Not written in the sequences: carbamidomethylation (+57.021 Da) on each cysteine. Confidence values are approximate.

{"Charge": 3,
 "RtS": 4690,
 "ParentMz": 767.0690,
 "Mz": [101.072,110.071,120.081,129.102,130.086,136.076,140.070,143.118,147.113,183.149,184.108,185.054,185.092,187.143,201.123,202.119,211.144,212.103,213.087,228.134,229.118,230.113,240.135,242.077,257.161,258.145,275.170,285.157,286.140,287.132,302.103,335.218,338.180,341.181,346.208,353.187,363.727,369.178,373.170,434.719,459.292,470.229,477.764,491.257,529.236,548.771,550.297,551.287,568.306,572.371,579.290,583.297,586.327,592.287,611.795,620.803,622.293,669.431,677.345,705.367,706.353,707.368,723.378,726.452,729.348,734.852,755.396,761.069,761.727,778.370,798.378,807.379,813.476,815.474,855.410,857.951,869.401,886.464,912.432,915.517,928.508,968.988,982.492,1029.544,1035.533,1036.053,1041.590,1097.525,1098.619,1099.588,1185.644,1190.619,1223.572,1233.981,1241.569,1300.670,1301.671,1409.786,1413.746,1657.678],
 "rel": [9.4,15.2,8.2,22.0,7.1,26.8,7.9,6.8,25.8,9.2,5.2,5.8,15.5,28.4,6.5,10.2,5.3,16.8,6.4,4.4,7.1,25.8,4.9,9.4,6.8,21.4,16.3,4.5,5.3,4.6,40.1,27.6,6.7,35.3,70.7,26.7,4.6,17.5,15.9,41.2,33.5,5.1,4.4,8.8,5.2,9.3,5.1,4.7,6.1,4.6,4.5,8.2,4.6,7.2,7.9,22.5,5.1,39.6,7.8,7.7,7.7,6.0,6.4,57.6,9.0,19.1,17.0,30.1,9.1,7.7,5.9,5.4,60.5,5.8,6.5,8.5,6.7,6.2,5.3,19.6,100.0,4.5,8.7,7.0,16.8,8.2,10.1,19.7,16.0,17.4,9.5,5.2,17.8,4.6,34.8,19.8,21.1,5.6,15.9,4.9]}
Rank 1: QTGVTVHYIDSGLDSGPIIAQK (99%)
Modifications: none | Chemical formula: C101H163N27O34 | Theoretical neutral mass: 2298.1856 Da | Precursor mass error: -0.2 ppm | Explained intensity: 75% | Bond coverage: 18 of 21 | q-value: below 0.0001 | Source protein: Phosphoribosylglycinamide formyltransferase (purN, A0A3Q8CL24) | Precursor neutral mass: 2298.185 Da
Labelled peaks: 147.113 y1 | 275.170 y2 | 346.208 y3 | 459.292 y4 | 572.371 y5 | 669.431 y6 | 335.218 y6^2 | 726.452 y7 | 363.727 y7^2 | 813.476 y8 | 928.508 y9 | 1041.590 y10 | 1098.619 y11 | 1185.644 y12 | 1300.670 y13 | 1413.746 y14 | 1035.533 y20^2 | 230.113 b2 | 287.132 b3 | 586.327 b6 | 723.378 b7 | 129.102 y1-H2O | 130.086 y1-NH3 | 257.161 y2-H2O | 258.145 y2-NH3 | 212.103 b2-H2O | 213.087 b2-NH3 | 369.178 b4-NH3 | 470.229 b5-NH3 | 568.306 b6-H2O | 705.367 b7-H2O | 706.353 b7-NH3 | 353.187 b7-H2O^2 | 869.401 b8-NH3 | 434.719 b8-H2O^2 | 982.492 b9-NH3 | 491.257 b9-H2O^2 | 1097.525 b10-NH3 | 548.771 b10-H2O^2 | 592.287 b11-H2O^2 | 1241.569 b12-NH3 | 620.803 b12-H2O^2 | 677.345 b13-H2O^2 | 734.852 b14-H2O^2 | 778.370 b15-H2O^2 | 807.379 b16-NH3^2 | 855.410 b17-H2O^2 | 912.432 b18-NH3^2 | 968.988 b19-NH3^2 | 101.072 a1 | 202.119 a2 | 761.069 prec-H2O^3 | 183.149 int(PI-CO) | 201.123 int(VT) | 211.144 int(PI) | 229.118 int(ID) | 286.140 int(GLD) | 338.180 int(TVH) | 373.170 int(IDSG) | 529.236 int(HYID) | 110.071 imm(H) | 136.076 imm(Y) | 1301.671 y13 13C

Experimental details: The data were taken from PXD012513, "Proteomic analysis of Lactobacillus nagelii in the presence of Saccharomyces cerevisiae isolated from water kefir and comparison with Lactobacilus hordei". Sample details: organism: Liquorilactobacillus hordei; strain: TMW 1.1822; material: whole culture cells; treatment: none (single culture); time: 10 hour; medium: water kefir medium. Digestion enzyme: trypsin. The peptide ions were fragmented by HCD; the mass spectrometer was Q Exactive HF.